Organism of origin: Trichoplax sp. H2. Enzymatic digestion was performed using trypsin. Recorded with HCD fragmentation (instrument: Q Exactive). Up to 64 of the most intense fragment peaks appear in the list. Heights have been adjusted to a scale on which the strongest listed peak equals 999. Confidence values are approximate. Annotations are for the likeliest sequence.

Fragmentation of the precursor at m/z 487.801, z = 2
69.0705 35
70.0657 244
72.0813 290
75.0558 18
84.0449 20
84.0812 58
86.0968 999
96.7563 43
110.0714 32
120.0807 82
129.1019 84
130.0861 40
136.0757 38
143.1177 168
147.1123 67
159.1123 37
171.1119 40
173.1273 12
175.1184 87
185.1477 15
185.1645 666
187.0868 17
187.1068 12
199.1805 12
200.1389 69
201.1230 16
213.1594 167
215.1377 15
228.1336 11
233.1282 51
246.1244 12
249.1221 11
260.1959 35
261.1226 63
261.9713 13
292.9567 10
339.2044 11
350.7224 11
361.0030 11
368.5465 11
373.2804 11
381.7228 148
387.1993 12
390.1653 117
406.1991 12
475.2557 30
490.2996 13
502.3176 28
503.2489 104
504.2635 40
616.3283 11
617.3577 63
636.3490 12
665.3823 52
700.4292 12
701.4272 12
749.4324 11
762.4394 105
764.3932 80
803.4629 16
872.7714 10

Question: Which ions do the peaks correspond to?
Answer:
y1	147.1123
y2	260.1959
y3	373.2804
y4	502.3176
y5	665.3823
y6	762.4394
y6(2+)	381.7228
b2	213.1594
y1-18	129.1019
y1-17	130.0861
a2	185.1645
int. PY-28	233.1282
int. PY	261.1226
int. PYE	390.1653
int. YEI	406.1991
int. PYEI	503.2489
int. PYEII	616.3283
imm(P)	70.0657
imm(V)	72.0813
imm(E-18)	84.0449
imm(K-17)	84.0812
imm(L/I)	86.0968
imm(Y)	136.0757

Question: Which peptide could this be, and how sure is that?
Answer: IVPYEIIK (prob. 0.99)

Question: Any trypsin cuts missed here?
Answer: None present.

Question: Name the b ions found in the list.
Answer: b2.

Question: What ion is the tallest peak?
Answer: At m/z 86.0968 the ion is imm(L/I), which denotes the immonium ion of leucine or isoleucine.

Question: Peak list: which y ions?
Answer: y1, y2, y3, y4, y5 and y6.